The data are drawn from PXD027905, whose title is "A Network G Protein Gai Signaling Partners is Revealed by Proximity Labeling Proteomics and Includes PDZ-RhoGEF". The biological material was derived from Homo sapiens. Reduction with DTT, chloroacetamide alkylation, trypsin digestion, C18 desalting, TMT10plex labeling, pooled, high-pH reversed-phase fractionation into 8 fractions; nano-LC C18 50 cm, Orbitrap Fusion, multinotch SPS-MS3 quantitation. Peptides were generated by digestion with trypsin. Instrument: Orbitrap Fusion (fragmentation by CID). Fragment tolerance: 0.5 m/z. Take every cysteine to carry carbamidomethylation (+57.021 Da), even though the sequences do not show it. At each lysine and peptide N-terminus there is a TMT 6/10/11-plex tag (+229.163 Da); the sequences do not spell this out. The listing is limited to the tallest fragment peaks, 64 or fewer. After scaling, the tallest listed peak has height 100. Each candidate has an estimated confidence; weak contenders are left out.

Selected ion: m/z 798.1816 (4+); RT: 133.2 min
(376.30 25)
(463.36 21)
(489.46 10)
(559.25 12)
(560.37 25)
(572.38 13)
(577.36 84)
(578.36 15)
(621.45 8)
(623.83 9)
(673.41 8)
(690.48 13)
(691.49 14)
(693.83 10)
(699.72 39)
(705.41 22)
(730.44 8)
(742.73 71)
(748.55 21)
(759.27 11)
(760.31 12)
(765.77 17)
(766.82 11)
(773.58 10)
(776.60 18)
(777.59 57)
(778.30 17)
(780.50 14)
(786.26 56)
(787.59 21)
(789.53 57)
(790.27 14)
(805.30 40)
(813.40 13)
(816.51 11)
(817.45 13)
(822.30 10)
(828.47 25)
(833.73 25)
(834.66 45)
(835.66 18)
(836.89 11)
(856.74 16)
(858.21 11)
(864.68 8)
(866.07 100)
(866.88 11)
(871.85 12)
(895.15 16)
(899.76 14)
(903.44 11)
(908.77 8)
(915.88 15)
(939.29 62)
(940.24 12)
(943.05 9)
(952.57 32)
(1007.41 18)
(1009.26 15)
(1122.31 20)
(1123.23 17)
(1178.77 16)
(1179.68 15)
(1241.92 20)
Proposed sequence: LKPFFEGMSQSSSQTEIGSLNSK (very strong, 99%)
Modifications: only the fixed ones
Chemical formula: C132[13C]12H232N31[15N]3O44S
Calculated mass: 3188.6996 Da
Mass error: -0.7 ppm
Matched intensity: 30%
Protein: Phosphofurin acidic cluster sorting protein 1 (PACS1, Q6VY07)
Residues: 399-421
Organism: Homo sapiens
Assignments:
mz,ion
577.36,y3
777.59,y5
834.66,y6
376.30,y1
560.37,y3-17
748.55,b9^2
463.36,y2
1122.31,b16^2
1007.41,b14^2
835.66,y6+i
1178.77,b17^2
578.36,y3+i
899.76,b12^2
690.48,y4
816.51,y6-18
943.05,b13^2
673.41,y4-17